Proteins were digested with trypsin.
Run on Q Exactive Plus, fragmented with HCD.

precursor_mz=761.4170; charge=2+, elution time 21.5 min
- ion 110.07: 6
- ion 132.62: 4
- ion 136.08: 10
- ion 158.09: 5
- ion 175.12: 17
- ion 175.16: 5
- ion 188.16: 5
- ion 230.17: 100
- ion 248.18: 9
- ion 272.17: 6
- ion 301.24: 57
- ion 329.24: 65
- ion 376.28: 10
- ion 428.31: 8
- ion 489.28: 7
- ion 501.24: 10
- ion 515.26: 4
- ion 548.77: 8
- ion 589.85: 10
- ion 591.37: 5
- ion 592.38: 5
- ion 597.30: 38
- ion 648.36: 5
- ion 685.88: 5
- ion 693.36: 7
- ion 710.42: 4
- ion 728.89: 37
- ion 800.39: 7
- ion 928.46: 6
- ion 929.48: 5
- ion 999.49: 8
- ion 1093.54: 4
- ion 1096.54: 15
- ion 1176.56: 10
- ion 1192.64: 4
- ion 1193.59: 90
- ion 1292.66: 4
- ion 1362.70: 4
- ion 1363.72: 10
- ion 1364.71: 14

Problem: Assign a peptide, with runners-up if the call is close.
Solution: (+229.16)-VPPAQGLEYYR
Reliability: confident, 99%

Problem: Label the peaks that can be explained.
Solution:
* 136.08 = Y immonium
* 158.09 = y1-17
* 175.12 = y1
* 230.17 = cleaved tag
* 301.24 = a1
* 329.24 = b1
* 501.24 = y3
* 548.77 = y9^2+
* 597.30 = y10^2+
* 800.39 = y6
* 928.46 = y7
* 999.49 = y8
* 1096.54 = y9
* 1176.56 = y10-17
* 1193.59 = y10

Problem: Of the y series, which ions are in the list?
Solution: y1, y3, y6, y7, y8, y9 and y10.